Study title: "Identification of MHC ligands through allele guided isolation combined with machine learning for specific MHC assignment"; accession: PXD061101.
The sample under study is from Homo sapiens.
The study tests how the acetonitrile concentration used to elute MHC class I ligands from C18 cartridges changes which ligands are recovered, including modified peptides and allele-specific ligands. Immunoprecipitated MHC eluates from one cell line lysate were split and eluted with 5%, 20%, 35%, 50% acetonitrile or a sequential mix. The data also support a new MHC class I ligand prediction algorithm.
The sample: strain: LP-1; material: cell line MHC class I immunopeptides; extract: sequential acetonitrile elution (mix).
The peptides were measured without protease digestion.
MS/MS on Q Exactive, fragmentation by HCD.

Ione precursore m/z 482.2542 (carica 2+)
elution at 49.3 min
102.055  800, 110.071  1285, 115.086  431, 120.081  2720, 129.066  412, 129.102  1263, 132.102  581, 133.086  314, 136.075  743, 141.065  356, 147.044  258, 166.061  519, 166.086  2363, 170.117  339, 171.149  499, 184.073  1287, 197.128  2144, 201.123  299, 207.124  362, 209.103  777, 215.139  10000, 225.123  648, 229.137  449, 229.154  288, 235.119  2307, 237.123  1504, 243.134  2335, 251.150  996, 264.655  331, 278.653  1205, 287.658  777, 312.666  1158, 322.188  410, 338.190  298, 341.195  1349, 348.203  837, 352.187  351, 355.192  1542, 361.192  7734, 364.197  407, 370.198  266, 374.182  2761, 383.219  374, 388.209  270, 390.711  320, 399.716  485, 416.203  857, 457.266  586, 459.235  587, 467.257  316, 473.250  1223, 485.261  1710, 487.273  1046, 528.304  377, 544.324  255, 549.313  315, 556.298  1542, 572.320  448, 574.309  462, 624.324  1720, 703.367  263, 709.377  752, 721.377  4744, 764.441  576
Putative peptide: ELPHIHAF
Estimated confidence: 99%
Could also be: none
Mods: none; Mass error: -3.7 ppm; Matched intensity: 73%; Protein match: BolA-like protein 2 (BOLA2, Q9H3K6); Organism: Homo sapiens; Measured neutral mass: 962.494 Da; Stretches of unproven order: E1-L2, H4-I5
Fragment ions:
  102.055 a1+
  110.071 imm H
  120.081 imm F
  166.086 y1+
  207.124 int. PH-CO
  209.103 int. HA
  215.139 a2+
  225.123 b2-H2O+
  235.119 int. PH
  237.123 y2+
  243.134 b2+
  251.150 int. HI
  312.666 y5++
  322.188 int. IHA
  348.203 int. LPH
  355.192 b6-H2O++
  361.192 y6++
  364.197 b6++
  374.182 y3+
  388.209 int. HIH
  390.711 b7-H2O++
  399.716 b7++
  459.235 b4-H2O+
  473.250 prec-H2O++
  485.261 int. PHIH
  556.298 int. PHIHA
  572.320 b5-H2O+
  624.324 y5+
  709.377 b6-H2O+
  721.377 y6+